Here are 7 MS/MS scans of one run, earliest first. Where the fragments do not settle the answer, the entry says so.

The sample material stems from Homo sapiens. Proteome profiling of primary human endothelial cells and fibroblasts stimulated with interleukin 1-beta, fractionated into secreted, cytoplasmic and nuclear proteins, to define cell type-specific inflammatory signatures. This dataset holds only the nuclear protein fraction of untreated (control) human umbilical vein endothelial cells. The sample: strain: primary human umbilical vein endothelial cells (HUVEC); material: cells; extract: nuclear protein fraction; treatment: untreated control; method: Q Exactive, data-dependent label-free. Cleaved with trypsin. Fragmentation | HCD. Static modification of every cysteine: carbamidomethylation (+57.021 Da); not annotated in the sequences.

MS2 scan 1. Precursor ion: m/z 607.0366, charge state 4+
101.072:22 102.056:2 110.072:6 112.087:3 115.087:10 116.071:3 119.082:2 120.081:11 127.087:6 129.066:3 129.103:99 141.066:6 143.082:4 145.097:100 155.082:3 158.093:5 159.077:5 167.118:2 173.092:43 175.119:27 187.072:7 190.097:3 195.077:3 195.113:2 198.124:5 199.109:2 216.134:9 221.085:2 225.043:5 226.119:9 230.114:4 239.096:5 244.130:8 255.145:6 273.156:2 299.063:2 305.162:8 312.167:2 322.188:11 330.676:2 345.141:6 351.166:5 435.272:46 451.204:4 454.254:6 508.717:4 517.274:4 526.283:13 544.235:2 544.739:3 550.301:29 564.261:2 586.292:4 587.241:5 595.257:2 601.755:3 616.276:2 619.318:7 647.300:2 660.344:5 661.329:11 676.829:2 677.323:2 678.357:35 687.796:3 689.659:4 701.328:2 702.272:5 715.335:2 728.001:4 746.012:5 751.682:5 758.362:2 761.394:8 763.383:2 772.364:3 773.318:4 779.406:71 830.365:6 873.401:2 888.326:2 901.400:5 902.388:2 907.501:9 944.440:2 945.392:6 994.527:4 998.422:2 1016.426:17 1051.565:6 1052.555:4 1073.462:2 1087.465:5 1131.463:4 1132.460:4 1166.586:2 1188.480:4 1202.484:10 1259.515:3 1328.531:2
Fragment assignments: a2 = 145.097; y6 = 779.406; y3 = 435.272; b2 = 173.092; y5 = 678.357; y4 = 550.301; y1 = 175.119; imm. Q = 101.072; y9^2 = 526.283; imm. F = 120.081; y2 = 322.188; y5-17 = 661.329; AA-28 internal = 115.087; a3 = 216.134; y7 = 907.501; b3-18 = 226.119; b3 = 244.130; y2-17 = 305.162; y6-18 = 761.394; AD internal = 187.072; y11^2 = 619.318; y7^2 = 454.254; GSK-18 internal = 255.145; y9 = 1051.565; TQD internal = 345.141; y1-17 = 158.093; AD-28 internal = 159.077; y20^3 = 751.682; y5-18 = 660.344; TQ internal = 230.114; y18^3 = 689.659; y19^3 = 728.001; AA internal = 143.082; y9-18^2 = 517.274; y8 = 994.527; imm. R-17 = 112.087; b2-18 = 155.082; b13^2 = 687.796; b9 = 944.440; GSK internal = 273.156; y10 = 1166.586; imm. E = 102.056; y5-18^2 = 330.676; y12^2 = 676.829
Proposed sequence: TAADKDRGEEDADGSKTQDLFR (very high, 99%)

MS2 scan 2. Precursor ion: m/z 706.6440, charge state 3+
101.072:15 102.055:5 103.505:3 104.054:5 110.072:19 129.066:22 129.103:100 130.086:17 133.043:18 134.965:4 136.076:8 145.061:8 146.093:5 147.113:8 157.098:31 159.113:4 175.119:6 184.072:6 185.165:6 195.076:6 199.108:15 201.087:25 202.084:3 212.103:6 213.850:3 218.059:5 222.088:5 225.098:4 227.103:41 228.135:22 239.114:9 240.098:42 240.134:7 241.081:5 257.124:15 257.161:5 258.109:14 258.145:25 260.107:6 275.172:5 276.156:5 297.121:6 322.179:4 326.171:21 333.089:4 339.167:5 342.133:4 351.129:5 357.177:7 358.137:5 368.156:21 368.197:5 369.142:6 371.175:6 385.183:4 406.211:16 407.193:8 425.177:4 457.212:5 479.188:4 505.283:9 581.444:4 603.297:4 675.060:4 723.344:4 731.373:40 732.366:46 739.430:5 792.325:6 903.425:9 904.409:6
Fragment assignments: a2 = 129.103; y6 = 731.373; b2 = 157.098; y2-17 = 258.145; b3 = 228.135; PEV internal = 326.171; imm. C(cam) = 133.043; y1-17 = 130.086; y3 = 406.211; imm. Q = 101.072; y4 = 505.283; y8 = 903.425; y1 = 147.113; b4 = 357.177; y2-18 = 257.161; imm. E = 102.055; PEVM internal = 457.212; imm. M = 104.054; y2 = 275.172; b4-18 = 339.167; QQQ internal = 385.183; CGD internal = 333.089; DPE internal = 342.133; b7-18 = 723.344
Proposed sequence: GVAEQQQQQ[Deamidated]GCGDPEVMQK (low, 50%); or GVAEQQQQ[Deamidated]QGCGDPEVMQK (low, 40%)
Too few site-determining ions to place the modification firmly.

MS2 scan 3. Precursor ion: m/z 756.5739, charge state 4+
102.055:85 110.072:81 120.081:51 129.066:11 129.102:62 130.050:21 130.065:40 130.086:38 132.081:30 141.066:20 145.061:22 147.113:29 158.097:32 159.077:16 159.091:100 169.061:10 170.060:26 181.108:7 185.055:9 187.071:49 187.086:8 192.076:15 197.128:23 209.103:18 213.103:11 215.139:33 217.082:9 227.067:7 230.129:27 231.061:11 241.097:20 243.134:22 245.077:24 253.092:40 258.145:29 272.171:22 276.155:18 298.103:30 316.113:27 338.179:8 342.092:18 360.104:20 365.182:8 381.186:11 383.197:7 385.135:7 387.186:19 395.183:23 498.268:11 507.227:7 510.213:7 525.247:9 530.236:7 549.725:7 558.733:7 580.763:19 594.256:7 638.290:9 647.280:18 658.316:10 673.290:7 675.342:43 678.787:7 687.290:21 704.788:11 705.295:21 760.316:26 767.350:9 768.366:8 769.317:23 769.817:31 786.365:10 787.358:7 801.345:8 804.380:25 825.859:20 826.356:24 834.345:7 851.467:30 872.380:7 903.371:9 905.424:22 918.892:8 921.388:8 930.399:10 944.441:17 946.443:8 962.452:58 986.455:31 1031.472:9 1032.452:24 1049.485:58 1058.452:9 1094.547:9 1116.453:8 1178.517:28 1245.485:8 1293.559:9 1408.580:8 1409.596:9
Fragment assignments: imm. W = 159.091; imm. E = 102.055; imm. H = 110.072; y1-18 = 129.102; y9 = 1049.485; y8 = 962.452; imm. F = 120.081; GE internal = 187.071; y5 = 675.342; HD internal = 253.092; y1-17 = 130.086; EI-28 internal = 215.139; y13^2 13C = 769.817; GEE-18 internal = 298.103; y1 = 147.113; y2-18 = 258.145; y10 = 1178.517; a2 = 230.129; GEE internal = 316.113; y13-18^2 = 760.316; y6 = 804.380; y14^2 13C = 826.356; ED internal = 245.077; y9-17 = 1032.452; y13^2 = 769.317; b3 = 395.183; EI internal = 243.134; y7 = 905.424; SG internal = 145.061; b12^2 = 687.290; y14^2 = 825.859; EDD internal = 360.104; GT-18 internal = 141.066; y3-18 = 387.186; y10-18^2 = 580.763; y11^2 = 647.280; y2 = 276.155; AH internal = 209.103; EDD-18 internal = 342.092; y8-18 = 944.441; GT internal = 159.077; DD internal = 231.061; y12^2 = 704.788; HDK internal = 381.186; GE-18 internal = 169.061; y5-17 = 658.316; y6-18 = 786.365; y9^2 = 525.247; y11 = 1293.559; y9-18 = 1031.472; y12 13C = 1409.596; ES internal = 217.082; y5^2 = 338.179; y12 = 1408.580; y16^2 = 918.892; ED-18 internal = 227.067; b4 = 510.213; y6-17 = 787.358; b12-17^2 = 678.787; AH-28 internal = 181.108; b10^2 = 594.256
Proposed sequence: WAHDKFSGEEGEIEDDESGTENREEK (very high, 99%)

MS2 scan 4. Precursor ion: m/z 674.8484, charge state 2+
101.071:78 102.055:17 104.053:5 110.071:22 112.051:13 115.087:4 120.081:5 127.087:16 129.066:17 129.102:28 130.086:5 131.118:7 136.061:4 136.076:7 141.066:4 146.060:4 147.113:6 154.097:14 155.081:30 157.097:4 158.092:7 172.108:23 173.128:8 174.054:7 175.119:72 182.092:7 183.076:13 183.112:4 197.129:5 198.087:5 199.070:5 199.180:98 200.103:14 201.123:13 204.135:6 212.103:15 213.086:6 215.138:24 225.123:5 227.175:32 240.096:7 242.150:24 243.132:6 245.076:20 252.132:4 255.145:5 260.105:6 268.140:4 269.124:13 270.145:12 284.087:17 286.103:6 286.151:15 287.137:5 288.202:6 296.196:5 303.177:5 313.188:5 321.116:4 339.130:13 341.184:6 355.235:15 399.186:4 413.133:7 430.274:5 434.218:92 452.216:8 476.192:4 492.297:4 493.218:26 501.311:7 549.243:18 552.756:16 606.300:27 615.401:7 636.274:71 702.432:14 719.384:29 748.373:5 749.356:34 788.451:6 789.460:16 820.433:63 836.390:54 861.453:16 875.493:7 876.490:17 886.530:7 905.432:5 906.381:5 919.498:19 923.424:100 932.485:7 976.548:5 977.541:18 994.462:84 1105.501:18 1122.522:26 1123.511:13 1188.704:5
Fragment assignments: y8 = 923.424; a2 = 199.180; y3 = 434.218; y9 = 994.462; imm. Q = 101.071; y1 = 175.119; y5 = 636.274; y7 = 836.390; y6 = 749.356; b2 = 227.175; y10 = 1122.522; LQ internal = 242.150; QA-28 internal = 172.108; y10-17 = 1105.501; y4 = 549.243; y10-18^2 = 552.756; y2-17 = 286.151; b3 = 355.235; QA internal = 200.103; SL internal = 201.123; QAS-18 internal = 269.124; SL-28 internal = 173.128; y1-17 = 158.092; MQ internal = 260.105; y2 = 303.177; imm. M = 104.053; LQA internal = 313.188; QAS internal = 287.137; SL-18 internal = 183.112
Proposed sequence: LLQASSLSDMQR (very high, 99%)

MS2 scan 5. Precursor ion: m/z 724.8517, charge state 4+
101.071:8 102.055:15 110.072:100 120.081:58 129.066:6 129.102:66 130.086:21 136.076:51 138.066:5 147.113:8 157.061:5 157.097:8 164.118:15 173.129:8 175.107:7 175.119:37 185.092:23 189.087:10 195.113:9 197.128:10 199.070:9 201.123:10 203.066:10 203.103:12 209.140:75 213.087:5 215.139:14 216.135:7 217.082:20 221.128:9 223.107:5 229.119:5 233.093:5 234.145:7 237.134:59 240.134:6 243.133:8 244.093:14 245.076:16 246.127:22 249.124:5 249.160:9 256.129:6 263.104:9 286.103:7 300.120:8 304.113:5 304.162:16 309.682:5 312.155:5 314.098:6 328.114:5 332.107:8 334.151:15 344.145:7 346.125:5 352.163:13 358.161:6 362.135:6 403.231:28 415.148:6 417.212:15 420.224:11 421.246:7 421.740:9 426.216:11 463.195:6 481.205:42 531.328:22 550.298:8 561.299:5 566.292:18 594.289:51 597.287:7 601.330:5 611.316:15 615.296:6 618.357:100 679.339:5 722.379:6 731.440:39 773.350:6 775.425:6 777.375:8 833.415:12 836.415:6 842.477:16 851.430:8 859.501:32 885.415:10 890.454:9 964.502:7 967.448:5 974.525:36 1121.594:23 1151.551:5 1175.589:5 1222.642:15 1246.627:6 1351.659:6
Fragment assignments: imm. H = 110.072; y5 = 618.357; a2 = 209.140; b2 = 237.134; imm. F = 120.081; imm. Y = 136.076; b5 = 594.289; b4 = 481.205; y6 = 731.440; y1 = 175.119; y8 = 974.525; y7 = 859.501; y3 = 403.231; y9 = 1121.594; y4 = 531.328; SE internal = 217.082; a5 = 566.292; y7-17 = 842.477; DE internal = 245.076; y2 = 304.162; b3-18 = 334.151; imm. E = 102.055; b7-18^2 = 417.212; y10 = 1222.642; DQ internal = 244.093; EI-28 internal = 215.139; b3 = 352.163; b7-18 = 833.415; b7^2 = 426.216; SE-28 internal = 189.087; y15^2 = 885.415; IS internal = 201.123; SD internal = 203.066; FD internal = 263.104; SE-18 internal = 199.070; y7-17^2 = 421.740; TF-28 internal = 221.128; EI internal = 243.133; imm. Q = 101.071; y13^2 = 777.375; IS-28 internal = 173.129; b7 = 851.430; ESD internal = 332.107; b8 = 964.502; VDE internal = 344.145; SK internal = 216.135; y7-18^2 = 421.246; SES-18 internal = 286.103; b13^2 = 773.350; DEI internal = 358.161; b4-18 = 463.195; b6 = 722.379; ESD-18 internal = 314.098; SES internal = 304.113; y5-17 = 601.330; TF internal = 249.124; DET internal = 346.125; DET-18 internal = 328.114; y5^2 = 309.682; y9^2 = 561.299; VE internal = 229.119
Proposed sequence: HVDEIKELYSESDETFDQISKVER (very high, 99%)

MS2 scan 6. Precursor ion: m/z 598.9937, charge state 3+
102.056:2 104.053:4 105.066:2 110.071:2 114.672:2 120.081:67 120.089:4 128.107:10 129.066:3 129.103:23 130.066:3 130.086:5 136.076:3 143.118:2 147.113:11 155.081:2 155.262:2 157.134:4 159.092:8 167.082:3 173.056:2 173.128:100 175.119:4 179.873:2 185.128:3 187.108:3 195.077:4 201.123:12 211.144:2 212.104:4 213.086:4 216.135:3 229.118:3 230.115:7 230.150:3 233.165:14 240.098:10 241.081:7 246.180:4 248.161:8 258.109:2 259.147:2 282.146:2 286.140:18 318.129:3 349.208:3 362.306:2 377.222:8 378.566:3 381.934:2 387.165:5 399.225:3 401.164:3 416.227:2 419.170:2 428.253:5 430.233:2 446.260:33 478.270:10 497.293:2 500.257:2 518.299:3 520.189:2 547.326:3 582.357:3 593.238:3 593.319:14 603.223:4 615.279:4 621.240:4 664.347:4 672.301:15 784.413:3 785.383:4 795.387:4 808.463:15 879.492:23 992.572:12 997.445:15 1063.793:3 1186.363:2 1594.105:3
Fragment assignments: imm. F = 120.081; y4 = 446.260; y1-18 = 129.103; y8 = 879.492; IDG internal = 286.140; y7 = 808.463; b6-18 = 672.301; y5 = 593.319; ID-28 internal = 201.123; y9 = 992.572; y1 = 147.113; b2-18 = 240.098; y2 = 248.161; b2-17 = 241.081; a2 = 230.115; b3-18 = 387.165; y1-17 = 130.086; y4-18 = 428.253; b5-18 = 615.279; LA-28 internal = 157.134; b7-18 = 785.383; LA internal = 185.128; IDGI internal = 399.225; SK internal = 216.135; y3 = 349.208; y2-18 = 230.150; ID internal = 229.118; b4-18 = 500.257; b2 = 258.109; imm. E = 102.056; DG internal = 173.056
Proposed sequence: QEFIDGILASKFPTTK (very high, 99%)

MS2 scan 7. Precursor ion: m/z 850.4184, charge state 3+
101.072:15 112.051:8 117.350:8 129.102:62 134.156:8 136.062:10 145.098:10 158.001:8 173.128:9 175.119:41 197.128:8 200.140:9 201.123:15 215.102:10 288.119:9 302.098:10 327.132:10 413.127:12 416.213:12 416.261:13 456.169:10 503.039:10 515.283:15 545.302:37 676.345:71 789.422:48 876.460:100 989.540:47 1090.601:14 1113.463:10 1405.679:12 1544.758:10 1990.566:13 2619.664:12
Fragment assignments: y7 = 876.460; y5 = 676.345; y6 = 789.422; y8 = 989.540; y1 = 175.119; y4 = 545.302; b5 = 515.283; imm. Q = 101.072; LS internal = 201.123; y9 = 1090.601; y3 = 416.261; b4 = 416.213; a2 = 145.098; EN[Deamidated]G internal = 302.098; DV internal = 215.102; AK internal = 200.140; GET internal = 288.119; LS-28 internal = 173.128
Proposed sequence: TAKDVVEN[Deamidated]GETADQTLSLMEQLR (moderate, 80%); or TAKDVVENGETADQ[Deamidated]TLSLMEQLR (very low, 10%)
Too few site-determining ions to place the modification firmly.